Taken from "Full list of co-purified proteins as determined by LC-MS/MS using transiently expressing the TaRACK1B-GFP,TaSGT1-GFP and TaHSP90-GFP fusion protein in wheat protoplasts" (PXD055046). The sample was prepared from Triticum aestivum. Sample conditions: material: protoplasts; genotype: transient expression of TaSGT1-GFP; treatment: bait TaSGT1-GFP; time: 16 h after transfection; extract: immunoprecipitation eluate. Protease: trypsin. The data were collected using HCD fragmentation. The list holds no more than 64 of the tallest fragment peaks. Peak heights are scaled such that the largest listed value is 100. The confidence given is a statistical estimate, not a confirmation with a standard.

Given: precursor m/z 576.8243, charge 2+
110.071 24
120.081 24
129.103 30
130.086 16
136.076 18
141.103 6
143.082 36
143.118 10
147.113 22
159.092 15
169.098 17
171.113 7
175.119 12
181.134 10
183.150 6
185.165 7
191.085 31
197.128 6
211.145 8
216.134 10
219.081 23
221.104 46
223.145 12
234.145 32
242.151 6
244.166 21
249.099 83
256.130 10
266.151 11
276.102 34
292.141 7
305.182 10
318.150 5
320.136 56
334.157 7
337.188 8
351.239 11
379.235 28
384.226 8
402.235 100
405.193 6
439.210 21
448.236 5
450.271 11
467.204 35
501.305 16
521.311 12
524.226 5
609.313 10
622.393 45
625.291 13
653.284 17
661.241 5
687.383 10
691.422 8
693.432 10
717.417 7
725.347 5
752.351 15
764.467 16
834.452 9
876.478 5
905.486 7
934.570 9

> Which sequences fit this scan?
SMGLAAPPAIPK [0.99]

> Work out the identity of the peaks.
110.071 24 unassigned
120.081 24 unassigned
129.103 30 y1-H2O
130.086 16 y1-NH3
136.076 18 unassigned
141.103 6 unassigned
143.082 36 unassigned
143.118 10 unassigned
147.113 22 y1
159.092 15 unassigned
169.098 17 unassigned
171.113 7 unassigned
175.119 12 unassigned
181.134 10 unassigned
183.150 6 unassigned
185.165 7 unassigned
191.085 31 a2
197.128 6 unassigned
211.145 8 unassigned
216.134 10 unassigned
219.081 23 b2
221.104 46 unassigned
223.145 12 unassigned
234.145 32 unassigned
242.151 6 unassigned
244.166 21 y2
249.099 83 unassigned
256.130 10 unassigned
266.151 11 unassigned
276.102 34 b3
292.141 7 unassigned
305.182 10 unassigned
318.150 5 unassigned
320.136 56 unassigned
334.157 7 unassigned
337.188 8 unassigned
351.239 11 unassigned
379.235 28 unassigned
384.226 8 unassigned
402.235 100 unassigned
405.193 6 unassigned
439.210 21 unassigned
448.236 5 unassigned
450.271 11 unassigned
467.204 35 unassigned
501.305 16 unassigned
521.311 12 unassigned
524.226 5 unassigned
609.313 10 unassigned
622.393 45 y6
625.291 13 unassigned
653.284 17 unassigned
661.241 5 unassigned
687.383 10 unassigned
691.422 8 unassigned
693.432 10 y7
717.417 7 unassigned
725.347 5 unassigned
752.351 15 unassigned
764.467 16 y8
834.452 9 unassigned
876.478 5 unassigned
905.486 7 unassigned
934.570 9 y10

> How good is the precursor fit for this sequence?
Referenced to the computed m/z of 576.8259, the error is -2.8 ppm.

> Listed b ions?
b2 and b3.

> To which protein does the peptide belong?
ATP-dependent RNA helicase (CFC21_047467, A0A9R1FYL9), residues 560 to 571 (not unique: other genes encoding it, 2).